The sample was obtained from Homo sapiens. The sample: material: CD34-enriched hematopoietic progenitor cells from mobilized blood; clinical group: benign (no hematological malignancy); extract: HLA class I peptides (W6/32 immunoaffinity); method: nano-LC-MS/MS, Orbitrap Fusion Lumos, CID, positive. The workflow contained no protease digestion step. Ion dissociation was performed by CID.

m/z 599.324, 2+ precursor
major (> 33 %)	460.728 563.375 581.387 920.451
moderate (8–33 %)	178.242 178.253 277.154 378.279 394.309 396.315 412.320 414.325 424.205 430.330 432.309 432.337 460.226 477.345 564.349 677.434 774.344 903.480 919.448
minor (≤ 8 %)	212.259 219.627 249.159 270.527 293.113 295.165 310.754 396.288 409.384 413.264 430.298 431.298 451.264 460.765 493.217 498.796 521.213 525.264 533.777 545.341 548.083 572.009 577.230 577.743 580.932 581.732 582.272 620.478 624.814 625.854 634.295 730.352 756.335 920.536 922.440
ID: NYGWIIRYL
Certainty: 0.90
Other candidates: n/a
Mods: none; Molecular formula: C59H84N14O13; Calculated mass: 1196.6342 Da; Matched intensity: 12%; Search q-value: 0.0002; Protein match: Cytochrome b (MT-CYB, P00156); Position in protein: 74-82; Neutral mass: 1196.633 Da; Residues the ladder does not order: N1-Y2, G3-W4
Annotated peaks:
564.35,y4
903.48,b7
677.43,y5
277.15,y2-H2O
920.54,y7
533.78,b8^2
295.17,y2
525.26,b8-NH3^2
451.26,y3
730.35,b6-NH3
521.21,b4
634.30,b5
493.22,a4
460.77,y7^2